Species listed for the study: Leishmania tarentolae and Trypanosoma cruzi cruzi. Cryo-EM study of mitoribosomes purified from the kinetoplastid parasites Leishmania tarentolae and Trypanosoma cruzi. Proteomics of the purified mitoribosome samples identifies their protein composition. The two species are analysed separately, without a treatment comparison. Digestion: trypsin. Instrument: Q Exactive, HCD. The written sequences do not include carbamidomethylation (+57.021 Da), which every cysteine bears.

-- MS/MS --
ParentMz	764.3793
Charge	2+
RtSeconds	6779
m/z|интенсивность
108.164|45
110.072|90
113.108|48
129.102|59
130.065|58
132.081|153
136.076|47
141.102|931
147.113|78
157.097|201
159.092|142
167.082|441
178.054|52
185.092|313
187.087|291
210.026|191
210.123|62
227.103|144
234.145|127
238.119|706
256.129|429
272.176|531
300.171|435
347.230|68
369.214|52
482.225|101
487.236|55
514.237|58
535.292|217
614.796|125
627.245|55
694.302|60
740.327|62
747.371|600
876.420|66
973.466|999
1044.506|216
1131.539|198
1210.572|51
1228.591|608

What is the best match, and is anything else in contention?
LWPSAPEPDGMLSK 0.99

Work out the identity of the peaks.
- 129.102: y1-H2O
- 147.113: y1
- 157.097: int PS-CO
- 159.092: immonium W
- 167.082: int PS-H2O
- 185.092: int PS
- 227.103: int PE
- 234.145: y2
- 238.119: int PSA-H2O
- 256.129: int PSA
- 272.176: a2
- 300.171: b2
- 347.230: y3
- 482.225: int PSAPE
- 487.236: y9(2+)
- 514.237: y10-NH3(2+)
- 535.292: y5
- 614.796: y12(2+)
- 627.245: int PEPDGM
- 747.371: y7
- 876.420: y8
- 973.466: y9
- 1044.506: y10
- 1131.539: y11
- 1210.572: y12-H2O
- 1228.591: y12

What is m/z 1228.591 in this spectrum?
The ion y12 accounts for m/z 1228.591: the last 12 residues (PSAPEPDGMLSK), charge 1+.